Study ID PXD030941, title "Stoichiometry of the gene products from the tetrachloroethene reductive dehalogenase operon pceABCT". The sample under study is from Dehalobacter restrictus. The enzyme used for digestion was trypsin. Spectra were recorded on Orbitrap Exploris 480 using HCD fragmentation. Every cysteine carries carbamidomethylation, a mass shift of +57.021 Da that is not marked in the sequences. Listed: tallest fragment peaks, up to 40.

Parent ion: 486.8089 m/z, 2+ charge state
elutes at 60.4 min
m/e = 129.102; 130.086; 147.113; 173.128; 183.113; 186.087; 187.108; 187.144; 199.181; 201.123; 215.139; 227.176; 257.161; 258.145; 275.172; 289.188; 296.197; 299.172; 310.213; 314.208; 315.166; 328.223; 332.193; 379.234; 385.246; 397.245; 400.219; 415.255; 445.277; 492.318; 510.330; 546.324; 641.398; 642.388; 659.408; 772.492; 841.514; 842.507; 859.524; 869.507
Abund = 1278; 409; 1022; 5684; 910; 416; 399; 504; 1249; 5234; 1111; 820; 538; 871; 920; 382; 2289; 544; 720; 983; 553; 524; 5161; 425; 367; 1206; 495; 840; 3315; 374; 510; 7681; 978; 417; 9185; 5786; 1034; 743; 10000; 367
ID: ISILTLGQK, probability 0.99
Mods: none
Chemical formula: C44H81N11O13
Calculated mass: 971.6015 Da
Explained intensity: 95%
From protein: Insulinase family protein (GQ588_05955, A0A857DJ78)
Position in protein: 397-405
Residues whose order the peaks leave open: none
Interpreted peaks: 147.113 = y1 | 275.172 = y2 | 332.193 = y3 | 445.277 = y4 | 546.324 = y5 | 659.408 = y6 | 772.492 = y7 | 859.524 = y8 | 201.123 = b2 | 314.208 = b3 | 129.102 = y1-H2O | 130.086 = y1-NH3 | 257.161 = y2-H2O | 258.145 = y2-NH3 | 315.166 = y3-NH3 | 641.398 = y6-H2O | 642.388 = y6-NH3 | 841.514 = y8-H2O | 183.113 = b2-H2O | 296.197 = b3-H2O | 510.330 = b5-H2O | 173.128 = a2 | 186.087 = internal-GQ | 187.144 = internal-LT-CO | 199.181 = internal-IL-CO | 215.139 = internal-LT | 227.176 = internal-IL | 299.172 = internal-LGQ | 310.213 = internal-ILT-H2O | 328.223 = internal-ILT | 385.246 = internal-LTLG | 400.219 = internal-TLGQ | 415.255 = internal-SILT